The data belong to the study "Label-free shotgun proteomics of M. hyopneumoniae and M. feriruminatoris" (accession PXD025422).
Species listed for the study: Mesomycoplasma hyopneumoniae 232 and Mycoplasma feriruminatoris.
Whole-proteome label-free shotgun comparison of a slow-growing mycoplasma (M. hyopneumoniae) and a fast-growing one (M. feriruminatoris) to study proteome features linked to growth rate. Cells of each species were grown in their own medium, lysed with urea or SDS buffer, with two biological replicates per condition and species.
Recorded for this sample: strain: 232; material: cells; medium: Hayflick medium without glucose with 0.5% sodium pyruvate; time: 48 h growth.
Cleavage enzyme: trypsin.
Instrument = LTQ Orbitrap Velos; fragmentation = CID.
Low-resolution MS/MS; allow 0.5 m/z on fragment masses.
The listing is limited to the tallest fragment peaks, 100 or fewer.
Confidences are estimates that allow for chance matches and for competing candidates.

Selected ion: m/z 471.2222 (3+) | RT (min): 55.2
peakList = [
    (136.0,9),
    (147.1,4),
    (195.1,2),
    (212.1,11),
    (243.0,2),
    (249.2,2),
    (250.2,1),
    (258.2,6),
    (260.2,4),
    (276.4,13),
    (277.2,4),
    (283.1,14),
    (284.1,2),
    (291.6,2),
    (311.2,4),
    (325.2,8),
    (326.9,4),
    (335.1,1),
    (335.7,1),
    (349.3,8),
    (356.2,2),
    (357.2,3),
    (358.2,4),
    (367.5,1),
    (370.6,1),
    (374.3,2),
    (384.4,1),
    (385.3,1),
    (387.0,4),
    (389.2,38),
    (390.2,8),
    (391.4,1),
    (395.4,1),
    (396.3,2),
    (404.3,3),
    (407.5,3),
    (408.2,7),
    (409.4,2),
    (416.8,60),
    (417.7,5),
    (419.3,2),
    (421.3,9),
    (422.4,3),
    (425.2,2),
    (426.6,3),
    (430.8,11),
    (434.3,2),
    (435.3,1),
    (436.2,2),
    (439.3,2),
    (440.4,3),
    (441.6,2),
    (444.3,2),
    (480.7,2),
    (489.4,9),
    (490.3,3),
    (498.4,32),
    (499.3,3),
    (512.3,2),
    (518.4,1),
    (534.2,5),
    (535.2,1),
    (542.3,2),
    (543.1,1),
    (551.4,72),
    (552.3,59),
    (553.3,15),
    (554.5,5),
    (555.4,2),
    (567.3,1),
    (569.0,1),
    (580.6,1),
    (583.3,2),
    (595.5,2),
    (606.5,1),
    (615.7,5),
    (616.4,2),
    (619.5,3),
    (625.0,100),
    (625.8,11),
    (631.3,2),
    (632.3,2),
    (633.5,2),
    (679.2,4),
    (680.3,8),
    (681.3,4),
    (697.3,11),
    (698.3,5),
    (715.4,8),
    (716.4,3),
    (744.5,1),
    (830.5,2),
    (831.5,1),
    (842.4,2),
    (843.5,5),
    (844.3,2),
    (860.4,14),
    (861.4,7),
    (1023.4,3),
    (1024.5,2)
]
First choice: YFRDDYYIEK
Est. probability: 99%
Intensity explained: 65%; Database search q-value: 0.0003; Source protein: Uncharacterized protein (mhp535, Q600C1); Location: 290-299; Protein's organism: Mesomycoplasma hyopneumoniae; Residues whose order the peaks leave open: R3-D5, I8-E9
Labelled peaks: 625.0 -> y9²⁺, 551.4 -> y8²⁺, 416.8 -> y9³⁺, 552.3 -> y4, 389.2 -> y3, 553.3 -> y4 isotope, 860.4 -> b6, 283.1 -> a2, 430.8 -> b6²⁺, 697.3 -> b5, 136.0 -> immonium Y, 715.4 -> y5, 349.3 -> b5²⁺, 390.2 -> y3 isotope, 680.3 -> b5-NH3, 861.4 -> b6 isotope, 258.2 -> y2-H2O, 698.3 -> b5 isotope, 358.2 -> y5²⁺, 147.1 -> y1, 681.3 -> b5-NH3 isotope, 311.2 -> b2, 716.4 -> y5 isotope, 1023.4 -> b7, 1024.5 -> b7 isotope